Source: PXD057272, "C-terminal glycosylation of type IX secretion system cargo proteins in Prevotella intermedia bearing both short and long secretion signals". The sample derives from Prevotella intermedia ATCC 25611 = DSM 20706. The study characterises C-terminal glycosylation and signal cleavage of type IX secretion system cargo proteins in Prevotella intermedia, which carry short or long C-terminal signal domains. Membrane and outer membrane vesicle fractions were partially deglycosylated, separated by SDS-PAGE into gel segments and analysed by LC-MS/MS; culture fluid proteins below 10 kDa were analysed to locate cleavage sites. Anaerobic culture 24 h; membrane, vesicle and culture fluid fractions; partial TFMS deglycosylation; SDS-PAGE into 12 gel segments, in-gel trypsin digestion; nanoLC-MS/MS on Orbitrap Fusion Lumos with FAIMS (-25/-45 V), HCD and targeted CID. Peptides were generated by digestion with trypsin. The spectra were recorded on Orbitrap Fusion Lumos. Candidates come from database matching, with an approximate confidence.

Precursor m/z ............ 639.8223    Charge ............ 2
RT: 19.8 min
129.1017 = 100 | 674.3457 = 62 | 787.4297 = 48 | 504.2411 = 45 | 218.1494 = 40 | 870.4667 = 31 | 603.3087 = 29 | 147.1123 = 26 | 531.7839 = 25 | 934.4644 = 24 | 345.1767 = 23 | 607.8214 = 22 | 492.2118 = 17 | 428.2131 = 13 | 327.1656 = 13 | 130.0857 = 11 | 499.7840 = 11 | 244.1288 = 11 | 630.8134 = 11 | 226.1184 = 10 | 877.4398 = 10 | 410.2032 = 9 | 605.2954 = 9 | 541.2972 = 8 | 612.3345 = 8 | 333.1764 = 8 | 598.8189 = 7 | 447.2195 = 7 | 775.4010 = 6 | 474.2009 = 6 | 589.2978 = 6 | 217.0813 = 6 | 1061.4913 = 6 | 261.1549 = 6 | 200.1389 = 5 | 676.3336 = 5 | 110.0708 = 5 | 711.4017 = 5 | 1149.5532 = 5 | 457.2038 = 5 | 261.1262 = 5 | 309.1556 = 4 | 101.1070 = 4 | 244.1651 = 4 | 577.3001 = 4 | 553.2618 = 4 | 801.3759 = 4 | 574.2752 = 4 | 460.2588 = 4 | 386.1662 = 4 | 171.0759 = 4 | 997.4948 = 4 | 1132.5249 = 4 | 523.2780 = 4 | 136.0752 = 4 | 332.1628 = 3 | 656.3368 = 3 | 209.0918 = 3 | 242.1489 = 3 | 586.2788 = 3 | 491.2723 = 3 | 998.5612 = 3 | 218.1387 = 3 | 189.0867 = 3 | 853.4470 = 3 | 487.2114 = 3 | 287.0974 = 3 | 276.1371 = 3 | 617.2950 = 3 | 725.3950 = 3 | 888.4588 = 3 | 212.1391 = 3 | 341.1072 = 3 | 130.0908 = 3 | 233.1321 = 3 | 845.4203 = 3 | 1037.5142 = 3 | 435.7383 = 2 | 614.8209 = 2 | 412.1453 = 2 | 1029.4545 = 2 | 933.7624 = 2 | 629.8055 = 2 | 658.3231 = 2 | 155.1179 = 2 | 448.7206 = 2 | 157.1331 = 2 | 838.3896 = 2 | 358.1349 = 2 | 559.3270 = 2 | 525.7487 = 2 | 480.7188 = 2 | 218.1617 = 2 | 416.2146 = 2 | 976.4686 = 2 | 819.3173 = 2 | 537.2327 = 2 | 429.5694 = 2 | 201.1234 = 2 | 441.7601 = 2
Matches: {"TDKM(ox)IAVGNDAK": "99%"}
Monoisotopic mass: 1277.6286 Da
Error: +1.2 ppm
Organism: Prevotella intermedia
Measured neutral mass: 1277.630 Da
Order not fixed by the main ion series: none
Peaks accounted for: 147.1123 y1, 218.1494 y2, 333.1764 y3, 447.2195 y4, 504.2411 y5, 603.3087 y6, 674.3457 y7, 787.4297 y8, 934.4644 y9, 531.7839 y10²⁺, 589.2978 y11²⁺, 217.0813 b2, 345.1767 b3, 492.2118 b4, 605.2954 b5, 676.3336 b6, 775.4010 b7, 1061.4913 b10, 1132.5249 b11, 129.1017 y1-H2O, 130.0857 y1-NH3, 200.1389 y2-H2O, 201.1234 y2-NH3, 487.2114 y5-NH3, 586.2788 y6-NH3, 656.3368 y7-H2O, 870.4667 y9-CH4SO, 998.5612 y10-CH4SO, 499.7840 y10-CH4SO²⁺, 327.1656 b3-H2O, 428.2131 b4-CH4SO, 474.2009 b4-H2O, 541.2972 b5-CH4SO, 612.3345 b6-CH4SO, 658.3231 b6-H2O, 711.4017 b7-CH4SO, 997.4948 b10-CH4SO, 189.0867 a2, 577.3001 a5, 607.8214 precursor-CH4SO²⁺, 630.8134 precursor-H2O²⁺, 233.1321 int(M(ox)I-CO), 244.1288 int(DK), 261.1262 int(M(ox)I), 276.1371 int(KM(ox)), 287.0974 int(GND), 332.1628 int(M(ox)IA), 358.1349 int(GNDA), 386.1662 int(VGND), 460.2588 int(KM(ox)IA), 101.1070 K immonium